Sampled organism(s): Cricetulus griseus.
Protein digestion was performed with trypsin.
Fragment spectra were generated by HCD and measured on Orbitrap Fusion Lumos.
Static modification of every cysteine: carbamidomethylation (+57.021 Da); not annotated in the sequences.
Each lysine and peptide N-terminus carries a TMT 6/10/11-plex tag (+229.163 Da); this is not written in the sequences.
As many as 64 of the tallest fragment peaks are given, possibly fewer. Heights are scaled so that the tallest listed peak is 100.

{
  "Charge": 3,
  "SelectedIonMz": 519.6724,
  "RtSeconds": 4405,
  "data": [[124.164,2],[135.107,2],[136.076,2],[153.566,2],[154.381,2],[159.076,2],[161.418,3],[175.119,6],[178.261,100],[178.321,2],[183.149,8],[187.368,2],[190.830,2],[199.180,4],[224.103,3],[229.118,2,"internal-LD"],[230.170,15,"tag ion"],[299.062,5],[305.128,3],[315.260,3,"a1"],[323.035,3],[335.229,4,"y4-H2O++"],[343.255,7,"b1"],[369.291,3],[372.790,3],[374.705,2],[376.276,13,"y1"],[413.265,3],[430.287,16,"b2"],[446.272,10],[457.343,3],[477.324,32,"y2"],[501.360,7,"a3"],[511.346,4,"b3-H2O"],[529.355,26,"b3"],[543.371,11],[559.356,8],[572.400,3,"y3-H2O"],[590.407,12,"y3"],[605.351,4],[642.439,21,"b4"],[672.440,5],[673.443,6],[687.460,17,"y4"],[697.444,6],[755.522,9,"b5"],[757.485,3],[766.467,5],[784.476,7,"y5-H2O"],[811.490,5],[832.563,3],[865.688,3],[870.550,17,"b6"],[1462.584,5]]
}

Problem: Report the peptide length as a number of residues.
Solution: The peptide has 10 residues.

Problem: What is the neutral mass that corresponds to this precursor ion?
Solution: 1555.995 Da, calculated as (m/z − 1.00728) × 3.

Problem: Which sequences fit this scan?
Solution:
#1 LSVILDPLTK (0.99)

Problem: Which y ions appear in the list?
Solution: y1, y2, y3 and y4.

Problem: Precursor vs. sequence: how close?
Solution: Calculated m/z 519.6724 implies an error of -0.1 ppm.

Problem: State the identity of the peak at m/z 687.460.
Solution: m/z 687.460 is identified as y4, representing the last 4 residues (PLTK), charge 1+.